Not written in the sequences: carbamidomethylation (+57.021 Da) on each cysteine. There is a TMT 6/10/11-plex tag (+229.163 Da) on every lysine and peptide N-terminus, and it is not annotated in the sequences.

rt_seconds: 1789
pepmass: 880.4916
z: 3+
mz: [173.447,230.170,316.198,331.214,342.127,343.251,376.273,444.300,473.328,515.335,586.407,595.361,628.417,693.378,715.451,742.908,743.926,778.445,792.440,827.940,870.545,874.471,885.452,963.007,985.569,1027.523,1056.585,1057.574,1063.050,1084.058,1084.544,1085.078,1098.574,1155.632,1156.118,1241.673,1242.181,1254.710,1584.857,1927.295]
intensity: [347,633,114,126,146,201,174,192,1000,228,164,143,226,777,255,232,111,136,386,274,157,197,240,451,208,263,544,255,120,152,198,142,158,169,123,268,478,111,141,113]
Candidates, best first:
1. TLAILEDREDVVPEDELPK - 99%
Formula: C111[13C]8H197N25[15N]2O39; Intensity explained: 73%; Bond coverage: 13 of 18; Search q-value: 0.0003; Precursor neutral mass: 2638.453 Da
Fragment annotation:
y2 473.33
b10++ 693.38
intact tag 230.17
y7 1056.59
b15++ 963.01
b12++ 792.44
y12++ 827.94
b16++ 1027.52
y4 715.45
y13++ 885.45
b11++ 742.91
b3 515.34
b4 628.42
b7 985.57
p-H2O+++ 874.47
b2 444.30
y1 376.27
y8 1155.63
y3 586.41
y17++ 1098.57
b6 870.55
b17++ 1084.06
int PED 342.13
b1 331.21
y16++ 1063.05
y9 1254.71

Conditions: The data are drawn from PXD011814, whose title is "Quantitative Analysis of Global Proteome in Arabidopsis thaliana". Sampled organism(s): Arabidopsis thaliana. Quantitative proteomics of Arabidopsis thaliana seedlings comparing the gr1 mutant with wild type. Samples were TMT 6-plex labelled, pooled and fractionated by high pH reverse-phase HPLC, so each run is one fraction of the mixed sample. The sample: material: seedling. Enzyme: trypsin. Instrument = Q Exactive; fragmentation = HCD.